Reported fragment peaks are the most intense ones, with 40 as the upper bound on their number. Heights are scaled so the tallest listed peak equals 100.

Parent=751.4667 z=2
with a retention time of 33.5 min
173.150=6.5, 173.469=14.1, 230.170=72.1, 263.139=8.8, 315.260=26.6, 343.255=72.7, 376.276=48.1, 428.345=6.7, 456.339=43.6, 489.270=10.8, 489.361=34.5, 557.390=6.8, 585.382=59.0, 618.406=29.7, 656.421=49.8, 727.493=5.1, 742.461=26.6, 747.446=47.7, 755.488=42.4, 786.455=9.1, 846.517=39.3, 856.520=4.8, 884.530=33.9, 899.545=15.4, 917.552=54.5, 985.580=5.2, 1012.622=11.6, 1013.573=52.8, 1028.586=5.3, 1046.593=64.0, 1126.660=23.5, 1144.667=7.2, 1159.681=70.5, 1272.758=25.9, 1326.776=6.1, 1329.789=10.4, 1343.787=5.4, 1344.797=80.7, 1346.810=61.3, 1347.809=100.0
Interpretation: [+229.1629]-LIEAVEELK[+229.1629] (0.99)
Modified residues: a TMT 6/10/11-plex tag on the N-terminus and a TMT 6/10/11-plex tag on K9 | Calculated monoisotopic mass: 1500.9169 Da | Mass error: +1.3 ppm | Backbone bonds with an ion: 8 of 8 | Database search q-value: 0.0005 | Neutral mass: 1500.919 Da
Marked peaks:
376.276  y1
489.361  y2
618.406  y3
747.446  y4
846.517  y5
917.552  y6
1046.593  y7
1159.681  y8
343.255  b1
456.339  b2
585.382  b3
656.421  b4
755.488  b5
884.530  b6
1013.573  b7
1126.660  b8
899.545  y6-18
1028.586  y7-18
315.260  a1
428.345  a2
557.390  a3
727.493  a5
985.580  a7
742.461  precursor-18^2
230.170  intact tag

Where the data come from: Biological source: Chlamydomonas reinhardtii. Experimental condition: material: extracellular vesicles from culture medium. Cleaved with trypsin. Acquisition: HCD on Orbitrap Fusion.